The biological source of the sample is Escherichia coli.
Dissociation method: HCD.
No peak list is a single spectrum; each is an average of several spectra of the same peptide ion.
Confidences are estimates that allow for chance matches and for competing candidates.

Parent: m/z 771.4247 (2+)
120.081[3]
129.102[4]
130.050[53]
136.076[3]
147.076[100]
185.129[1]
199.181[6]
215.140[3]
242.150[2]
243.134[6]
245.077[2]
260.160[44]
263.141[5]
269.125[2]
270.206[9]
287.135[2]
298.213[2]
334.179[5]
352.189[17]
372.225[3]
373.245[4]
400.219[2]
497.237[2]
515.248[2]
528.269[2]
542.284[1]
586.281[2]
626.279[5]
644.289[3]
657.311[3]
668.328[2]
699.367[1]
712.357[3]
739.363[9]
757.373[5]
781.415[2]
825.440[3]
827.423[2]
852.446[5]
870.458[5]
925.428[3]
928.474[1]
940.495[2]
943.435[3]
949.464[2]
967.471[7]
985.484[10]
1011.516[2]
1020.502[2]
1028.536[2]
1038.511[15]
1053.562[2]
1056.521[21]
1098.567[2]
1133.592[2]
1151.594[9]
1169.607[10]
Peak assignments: 147.076 [y1] | 260.160 [y2] | 373.245 [y3] | 287.135 [b4] | 400.219 [b5] | 515.248 [b6] | 644.289 [b7] | 757.373 [b8] | 870.458 [b9] | 985.484 [b10] | 1056.521 [b11] | 1169.607 [b12] | 130.050 [y1-NH3] | 242.150 [y2-H2O] | 243.134 [y2-NH3] | 269.125 [b4-H2O] | 497.237 [b6-H2O] | 626.279 [b7-H2O] | 739.363 [b8-H2O] | 852.446 [b9-H2O] | 967.471 [b10-H2O] | 1038.511 [b11-H2O] | 1151.594 [b12-H2O] | 372.225 [a5] | 1028.536 [a11] | 185.129 [internal AI] | 245.077 [internal DE] | 298.213 [internal AIL]
ID: AGTGIDELLDAILLQ
Confidence: 99%
Not ruled out: none in contention
Modifications: none | Molecular formula: C68H116N16O24 | Theoretical neutral mass: 1540.8348 Da | Share of listed intensity explained: 77% | Bonds covered: 11 of 14 | Protein match: Translation initiation factor IF-2 (infB, P0A705) | Organism: Escherichia coli